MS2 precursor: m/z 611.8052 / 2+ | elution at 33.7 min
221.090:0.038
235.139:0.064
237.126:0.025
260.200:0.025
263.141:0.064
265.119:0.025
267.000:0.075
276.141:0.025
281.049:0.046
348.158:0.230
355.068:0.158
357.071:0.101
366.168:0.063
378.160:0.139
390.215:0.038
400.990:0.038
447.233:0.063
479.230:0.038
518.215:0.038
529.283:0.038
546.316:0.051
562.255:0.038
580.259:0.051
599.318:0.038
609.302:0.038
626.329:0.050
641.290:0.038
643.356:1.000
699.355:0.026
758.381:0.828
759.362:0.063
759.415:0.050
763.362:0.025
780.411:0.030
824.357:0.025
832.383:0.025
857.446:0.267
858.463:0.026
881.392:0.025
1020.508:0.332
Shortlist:
1. TTYVDPVGNTR 99%
Precursor error: -2.5 ppm
Intensity explained: 71%
Backbone bonds with an ion: 6 of 10
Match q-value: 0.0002
Neutral mass: 1221.596 Da
Fragment annotation: 237.13 is internal-TY-CO; 263.14 is internal-YV; 265.12 is internal-TY; 348.16 is b3-H2O; 366.17 is b3; 390.22 is y3; 447.23 is y4; 529.28 is y5-NH3; 562.26 is b5-H2O; 580.26 is b5; 626.33 is y6-NH3; 643.36 is y6; 758.38 is y7; 857.45 is y8; 1020.51 is y9

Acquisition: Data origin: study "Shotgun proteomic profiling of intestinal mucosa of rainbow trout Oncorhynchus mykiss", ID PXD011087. Sample origin: Oncorhynchus mykiss. Sample conditions: material: posterior intestinal mucosa; treatment: Yersinia ruckeri biotype 2 (A7959-11) bath exposure; time: 3 days post exposure; extract: FASP tryptic digest. Cleavage enzyme: trypsin. Spectrometer: TripleTOF 5600.